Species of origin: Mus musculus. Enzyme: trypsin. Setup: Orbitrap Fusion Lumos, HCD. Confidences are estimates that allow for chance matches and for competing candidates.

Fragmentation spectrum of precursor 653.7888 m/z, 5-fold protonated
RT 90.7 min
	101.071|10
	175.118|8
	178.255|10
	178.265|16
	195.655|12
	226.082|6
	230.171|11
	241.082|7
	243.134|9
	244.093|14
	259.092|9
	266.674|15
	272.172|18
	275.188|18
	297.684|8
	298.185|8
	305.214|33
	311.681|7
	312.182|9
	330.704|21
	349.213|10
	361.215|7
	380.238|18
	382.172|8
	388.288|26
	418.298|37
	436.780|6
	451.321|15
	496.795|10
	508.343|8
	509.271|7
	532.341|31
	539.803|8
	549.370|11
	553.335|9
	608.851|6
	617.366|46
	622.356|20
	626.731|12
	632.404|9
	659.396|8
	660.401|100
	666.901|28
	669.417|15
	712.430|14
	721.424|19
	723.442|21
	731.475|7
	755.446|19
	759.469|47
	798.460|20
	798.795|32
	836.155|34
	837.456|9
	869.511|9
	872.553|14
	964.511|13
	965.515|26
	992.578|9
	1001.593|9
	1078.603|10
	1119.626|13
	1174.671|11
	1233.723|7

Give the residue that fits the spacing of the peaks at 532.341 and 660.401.
The observed gap, 128.060, agrees with the residue mass of glutamine (Q), 128.059.

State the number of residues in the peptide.
A total of 20 residues.

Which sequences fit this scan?
[TMTpro]-LNQVLEEEQK[TMTpro]LVQLGQAEK[TMTpro]R (secure, 99%)

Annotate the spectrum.
y_1: 175.118
y_6: 992.578
y_6^2: 496.795
y_7^2: 553.335
y_8: 1233.723
y_8^2: 617.366
y_9^2: 666.901
y_10^2: 723.442
y_11^3: 626.731
y_12^3: 669.417
y_13^3: 712.430
y_14^3: 755.446
y_15^3: 798.460
y_16^3: 836.155
b_1: 418.298
b_2: 532.341
b_3: 660.401
b_4: 759.469
b_5: 872.553
b_6: 1001.593
y_8-NH3^2: 608.851
a_3: 632.404
a_4: 731.475
internal-EE-H2O: 241.082
internal-LE: 243.134
internal-EE: 259.092
Q immonium: 101.071
intact tag: 305.214
y_15^3 M+1: 798.795